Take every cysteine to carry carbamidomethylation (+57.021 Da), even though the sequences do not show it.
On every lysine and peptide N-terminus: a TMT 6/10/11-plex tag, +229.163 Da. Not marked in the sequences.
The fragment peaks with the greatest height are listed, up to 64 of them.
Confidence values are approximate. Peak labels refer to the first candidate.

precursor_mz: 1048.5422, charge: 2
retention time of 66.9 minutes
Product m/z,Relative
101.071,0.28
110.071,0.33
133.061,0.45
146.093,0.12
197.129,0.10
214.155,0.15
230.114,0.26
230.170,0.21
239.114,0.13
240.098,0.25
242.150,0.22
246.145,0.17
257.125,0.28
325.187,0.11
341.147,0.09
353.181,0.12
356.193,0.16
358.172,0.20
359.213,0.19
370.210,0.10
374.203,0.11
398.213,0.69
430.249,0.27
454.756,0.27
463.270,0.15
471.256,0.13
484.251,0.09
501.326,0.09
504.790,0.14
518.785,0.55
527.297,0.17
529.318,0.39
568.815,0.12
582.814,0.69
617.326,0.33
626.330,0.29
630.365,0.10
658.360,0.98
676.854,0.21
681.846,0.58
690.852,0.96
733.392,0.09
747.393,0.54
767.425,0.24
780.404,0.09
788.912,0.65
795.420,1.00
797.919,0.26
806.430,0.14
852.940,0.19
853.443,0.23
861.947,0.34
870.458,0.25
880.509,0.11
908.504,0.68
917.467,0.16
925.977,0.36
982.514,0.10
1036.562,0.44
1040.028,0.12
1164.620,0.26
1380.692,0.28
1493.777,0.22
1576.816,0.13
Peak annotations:
imm(Q): 101.071
imm(H): 110.071
y1: 133.061
int(LQ-CO): 214.155
int(TQ): 230.114
cleaved tag: 230.170
int(LQ): 242.150
y2: 246.145
int(QQ): 257.125
y3-H2O: 356.193
int(TQQ): 358.172
b1: 359.213
int(LQQ): 370.210
y3: 374.203
b2: 430.249
int(LTQQ): 471.256
y4-H2O: 484.251
a3: 501.326
b3: 529.318
b8²⁺: 582.814
b9-H2O²⁺: 617.326
b9²⁺: 626.330
a4: 630.365
b4: 658.360
b10-H2O²⁺: 681.846
b10²⁺: 690.852
b11²⁺: 747.393
a5: 767.425
b12-H2O²⁺: 788.912
b5: 795.420
b12²⁺: 797.919
b13-H2O²⁺: 852.940
b13-H2O²⁺ 13C: 853.443
b13²⁺: 861.947
a6: 880.509
b6: 908.504
b14-NH3²⁺: 917.467
b14²⁺: 925.977
b15²⁺: 982.514
b7: 1036.562
parent-NH3²⁺: 1040.028
b8: 1164.620
b10: 1380.692
b11: 1493.777
b12-H2O: 1576.816
Putative peptide: EAVEHLQQSELTQQLN
How sure: very strong
Modified residues: only the fixed ones
Formula: C86[13C]4H147N24[15N]O32
Precursor mass error: -2.4 ppm
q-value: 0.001
Taxon: Canis lupus
Precursor neutral mass: 2095.070 Da
Specificity: one end was not made by the enzyme
Order taken from the database: none

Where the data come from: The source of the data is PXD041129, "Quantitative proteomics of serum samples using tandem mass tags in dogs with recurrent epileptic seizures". The sample originates from Canis lupus. Sample details: material: serum. The enzyme used for digestion was trypsin. Which instrument? Q Exactive.